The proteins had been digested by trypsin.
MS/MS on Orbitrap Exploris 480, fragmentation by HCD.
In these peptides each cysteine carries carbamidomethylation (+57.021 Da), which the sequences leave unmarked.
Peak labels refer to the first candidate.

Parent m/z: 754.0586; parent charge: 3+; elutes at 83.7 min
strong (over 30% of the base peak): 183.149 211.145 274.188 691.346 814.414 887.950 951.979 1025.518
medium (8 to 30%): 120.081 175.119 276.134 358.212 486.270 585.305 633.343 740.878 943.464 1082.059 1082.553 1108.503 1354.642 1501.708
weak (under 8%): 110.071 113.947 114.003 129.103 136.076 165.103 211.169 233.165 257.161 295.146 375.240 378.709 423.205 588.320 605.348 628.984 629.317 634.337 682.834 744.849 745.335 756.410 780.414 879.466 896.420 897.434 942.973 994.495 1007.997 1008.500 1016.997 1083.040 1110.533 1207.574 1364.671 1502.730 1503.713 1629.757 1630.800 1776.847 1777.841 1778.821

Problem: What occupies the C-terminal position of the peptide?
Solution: Residue: arginine (R).

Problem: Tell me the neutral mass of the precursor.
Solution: From (m/z − 1.00728) × 3 we get 2259.154 Da.

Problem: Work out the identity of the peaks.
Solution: 274.188: y2, 887.950: b15++, 183.149: a2, 1025.518: y17++, 814.414: y14++, 211.145: b2, 951.979: y16++, 691.346: y12++, 585.305: y10++, 120.081: imm F, 740.878: y13++, 486.270: b4, 358.212: b3, 276.134: int. FQ, 1082.553: y18++ isotope, 943.464: y16-NH3++, 175.119: y1, 633.343: b5, 1082.059: y18++, 780.414: b6, 423.205: int. FQF, 756.410: y6, 605.348: a5, 1364.671: y12-NH3, 942.973: y16-H2O++, 682.834: y12-NH3++, 257.161: y2-NH3, 378.709: y6++, 1016.997: y17-NH3++, 295.146: int. FF

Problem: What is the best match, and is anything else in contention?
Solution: PLFQFFVPDALNDRNPDVR - very strong

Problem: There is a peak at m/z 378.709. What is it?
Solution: At m/z 378.709: y6++, corresponding to the last 6 residues (RNPDVR), charge 2+.

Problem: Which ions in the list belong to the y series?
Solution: y1, y2, y6, y10, y12, y13, y14, y16, y17 and y18.